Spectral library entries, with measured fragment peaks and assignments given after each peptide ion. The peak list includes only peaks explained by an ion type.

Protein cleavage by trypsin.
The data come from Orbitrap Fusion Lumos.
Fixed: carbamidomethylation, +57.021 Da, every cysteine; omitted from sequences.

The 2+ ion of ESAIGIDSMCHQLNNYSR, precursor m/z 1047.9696
171.11 4 internal IG
175.12 7 y1
199.07 16 b2-H2O
217.08 9 b2
242.15 4 internal QL
262.15 8 y2
266.12 4 internal HQ
270.11 36 b3-H2O
288.12 25 b3
298.10 6 internal CH
329.18 4 internal SAIG
383.19 8 b4-H2O
399.22 3 internal IGID
408.19 3 y3-NH3
425.22 9 y3
426.16 5 internal CHQ
430.23 3 a5
440.21 12 b5-H2O
458.22 8 b5
522.23 6 y4-NH3
539.26 13 y4
636.27 8 y5-NH3
653.30 34 y5
749.36 3 y6-NH3
766.38 39 y6
876.44 3 y7-H2O
877.42 15 y7-NH3
894.44 50 y7
1014.47 10 y8-NH3
1031.50 62 y8
1173.51 3 a11
1174.50 14 y9-NH3
1191.53 60 y9
1201.50 6 b11
1311.55 3 b12-H2O
1322.58 30 y10
1391.60 3 y11-H2O
1392.58 15 y11-NH3
1409.60 89 y11
1506.63 3 y12-H2O
1507.61 23 y12-NH3
1524.64 100 y12
1620.69 3 y13-NH3
1637.72 22 y13
1676.72 4 y14-H2O
1677.72 24 y14-NH3
1694.74 62 y14
1807.82 17 y15
Probability: 99%

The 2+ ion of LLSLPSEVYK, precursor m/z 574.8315
129.10 9 y1-H2O
130.09 2 y1-NH3
136.08 7 imm. Y
147.11 8 y1
173.13 6 internal LS-CO
183.11 2 internal LS-H2O
185.09 4 internal PS
199.18 56 a2
201.12 7 internal LS
227.18 24 b2
229.12 5 internal EV
296.12 7 internal PSE-H2O
296.20 18 b3-H2O
310.18 10 y2
314.13 15 internal PSE
314.21 12 b3
316.15 2 internal SEV
385.21 9 internal SLPS
409.24 8 y3
413.20 23 internal PSEV
538.29 3 y4
625.32 6 y5
704.36 4 y6-H2O
722.37 100 y6
817.45 1 y7-H2O
835.45 12 y7
922.49 67 y8
1035.57 10 y9
Probability: 99%

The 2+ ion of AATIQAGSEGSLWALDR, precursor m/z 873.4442
155.08 5 internal AT-H2O
173.09 2 internal AT
175.12 26 y1
187.14 13 internal TI-CO
200.10 6 internal QA
215.14 5 internal TI
226.12 29 b3-H2O
242.15 7 internal IQ
244.13 28 b3
257.13 2 internal QAG
273.12 3 y2-NH3
290.15 5 y2
313.19 3 internal IQA
325.19 2 internal TIQ-H2O
329.22 4 a4
339.20 12 b4-H2O
343.20 4 internal TIQ
357.21 2 b4
386.20 3 y3-NH3
403.23 6 y3
414.24 3 internal ATIQ
457.24 2 y4-NH3
467.26 4 b5-H2O
474.27 15 y4
643.32 2 y5-NH3
660.35 15 y5
773.43 7 y6
860.45 7 y7
917.48 39 y8
1028.52 2 y9-H2O
1046.52 17 y9
1133.56 21 y10
1172.57 4 y11-H2O
1190.58 100 y11
1243.60 6 y12-H2O
1261.62 93 y12
1371.67 14 y13-H2O
1372.65 35 y13-NH3
1389.68 55 y13
Probability: 99%

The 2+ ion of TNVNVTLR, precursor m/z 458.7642
112.09 6 imm. R-NH3
175.12 65 y1
199.07 9 b2-NH3
216.10 60 b2
271.18 8 y2-NH3
288.20 12 y2
298.14 5 b3-NH3
315.17 18 b3
372.22 7 y3-NH3
389.25 34 y3
488.32 41 y4
585.34 15 y5-NH3
602.36 100 y5
798.45 6 y7-NH3
815.48 16 y7
Probability: 99%

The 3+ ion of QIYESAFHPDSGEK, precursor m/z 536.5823
147.11 16 y1
214.15 20 a2
219.11 4 internal AF
224.14 7 b2-H2O
242.15 3 b2
249.16 7 internal IY-CO
265.12 19 internal YE-CO
270.11 7 internal ESA-H2O
277.15 11 internal IY
285.13 5 internal FH
288.12 4 internal ESA
293.11 9 internal YE
316.65 3 y6^2+
380.15 4 internal YES
388.19 3 b3-NH3
420.21 27 y4
443.20 7 internal SAFH
458.71 4 y8^2+
486.18 8 internal PDSGE
516.24 4 b4-H2O
603.28 8 b5-H2O
614.28 6 y6-H2O
629.28 2 b11-H2O^2+
632.29 100 y6
674.31 18 b6-H2O
751.34 6 y7-H2O
769.35 32 y7
821.38 19 b7-H2O
916.41 13 y8
958.44 5 b8-H2O
987.45 12 y9
1074.48 55 y10
1185.52 23 y11-H2O
1203.52 21 y11
1314.56 4 b12-H2O
1366.59 16 y12
Probability: 99%